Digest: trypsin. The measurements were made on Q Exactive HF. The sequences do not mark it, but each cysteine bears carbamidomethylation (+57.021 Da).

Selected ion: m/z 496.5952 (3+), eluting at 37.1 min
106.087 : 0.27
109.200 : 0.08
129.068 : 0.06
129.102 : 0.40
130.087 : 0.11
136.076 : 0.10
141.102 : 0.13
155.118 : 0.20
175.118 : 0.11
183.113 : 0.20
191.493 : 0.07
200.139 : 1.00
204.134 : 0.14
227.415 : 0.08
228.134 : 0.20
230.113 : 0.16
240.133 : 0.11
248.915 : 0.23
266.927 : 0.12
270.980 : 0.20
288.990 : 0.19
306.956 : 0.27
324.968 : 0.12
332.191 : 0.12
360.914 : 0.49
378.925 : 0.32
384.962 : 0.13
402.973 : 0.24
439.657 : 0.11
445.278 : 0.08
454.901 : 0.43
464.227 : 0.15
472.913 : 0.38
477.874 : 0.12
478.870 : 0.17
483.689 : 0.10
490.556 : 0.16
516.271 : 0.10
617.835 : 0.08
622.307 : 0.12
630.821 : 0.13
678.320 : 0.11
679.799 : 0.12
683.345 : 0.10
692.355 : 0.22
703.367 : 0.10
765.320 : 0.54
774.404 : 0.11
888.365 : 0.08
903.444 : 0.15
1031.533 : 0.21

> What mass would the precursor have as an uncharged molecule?
1486.764 Da. Working: subtract the proton mass 1.00728 from the m/z, then multiply by 3.

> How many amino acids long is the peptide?
13 residues in total.

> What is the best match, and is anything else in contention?
1. NLTQKEAEEIQGK, secure, 99%

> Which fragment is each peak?
- 129.102: y1-H2O
- 130.087: y1-NH3
- 200.139: a2
- 204.134: y2
- 228.134: b2
- 332.191: y3
- 445.278: y4
- 516.271: y9++
- 622.307: y11-NH3++
- 630.821: y11++
- 703.367: y6
- 774.404: y7
- 903.444: y8
- 1031.533: y9

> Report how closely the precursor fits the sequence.
From the calculated m/z, 496.5949, an error of +0.7 ppm follows.

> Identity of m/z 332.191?
m/z 332.191 is due to y3, that is, the last 3 residues (QGK), charge 1+.